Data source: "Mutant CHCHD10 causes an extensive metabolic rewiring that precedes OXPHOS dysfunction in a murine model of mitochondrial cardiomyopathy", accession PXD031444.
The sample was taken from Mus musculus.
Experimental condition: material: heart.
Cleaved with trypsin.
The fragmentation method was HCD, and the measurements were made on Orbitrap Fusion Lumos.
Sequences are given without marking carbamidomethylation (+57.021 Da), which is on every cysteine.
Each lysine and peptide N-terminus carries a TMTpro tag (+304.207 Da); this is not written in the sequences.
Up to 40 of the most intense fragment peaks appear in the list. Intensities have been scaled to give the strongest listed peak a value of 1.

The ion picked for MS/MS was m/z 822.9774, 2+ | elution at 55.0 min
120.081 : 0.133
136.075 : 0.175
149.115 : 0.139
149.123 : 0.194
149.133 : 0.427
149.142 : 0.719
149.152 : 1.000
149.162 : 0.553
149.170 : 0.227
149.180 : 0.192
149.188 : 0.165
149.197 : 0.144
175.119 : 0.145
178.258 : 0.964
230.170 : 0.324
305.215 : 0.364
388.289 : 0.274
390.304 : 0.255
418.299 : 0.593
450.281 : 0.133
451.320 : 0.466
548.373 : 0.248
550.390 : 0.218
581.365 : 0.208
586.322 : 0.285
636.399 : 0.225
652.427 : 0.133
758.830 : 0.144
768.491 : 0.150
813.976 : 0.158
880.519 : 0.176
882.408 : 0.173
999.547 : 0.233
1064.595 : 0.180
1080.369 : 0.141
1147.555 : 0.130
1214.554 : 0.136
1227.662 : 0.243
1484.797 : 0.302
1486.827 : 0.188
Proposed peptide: LYGLEEGQK
Confidence: 0.98
PTMs: only the fixed ones
Chemical formula: C62[13C]14H123N13[15N]4O22
Precursor error: +1.4 ppm
Explained intensity: 27%
From protein: Coiled-coil domain-containing protein 141 (Ccdc141, E9Q8Q6)
Residues the ladder does not order: G3-E5, G7-Q8
Peak identities: y1+ at 451.32, y3+ at 636.40, y7+ at 1064.60, y8+ at 1227.66, b1+ at 418.30, b2+ at 581.37, b5+ at 880.52, a1+ at 390.30, p-H2O++ at 813.98, Imm-Y at 136.08, intact tag at 305.22